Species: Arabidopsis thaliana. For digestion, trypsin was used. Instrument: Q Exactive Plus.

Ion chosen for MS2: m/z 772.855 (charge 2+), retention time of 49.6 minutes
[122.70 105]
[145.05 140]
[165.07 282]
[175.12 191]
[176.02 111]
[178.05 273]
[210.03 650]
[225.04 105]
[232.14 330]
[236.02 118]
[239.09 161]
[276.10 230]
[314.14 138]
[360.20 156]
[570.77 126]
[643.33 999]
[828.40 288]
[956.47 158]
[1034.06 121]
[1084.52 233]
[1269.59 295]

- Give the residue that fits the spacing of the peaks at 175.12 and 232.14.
  The separation is 57.02, consistent with glycine (G) at residue mass 57.02.

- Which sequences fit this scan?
  M[+15.9949]QGQQQGQPWQGR 0.99

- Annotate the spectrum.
  m/z 643.33: y5
m/z 232.14: y2
m/z 828.40: y7
m/z 1084.52: y9
m/z 276.10: b2
m/z 175.12: y1
m/z 956.47: y8
m/z 360.20: y3
m/z 314.14: int. QGQ

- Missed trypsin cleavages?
  Zero missed sites.

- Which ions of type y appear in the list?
  y1, y2, y3, y5, y7, y8 and y9.

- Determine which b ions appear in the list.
  b2.

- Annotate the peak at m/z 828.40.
  The m/z 828.40 peak is y7, meaning the last 7 residues (GQPWQGR), charge 1+.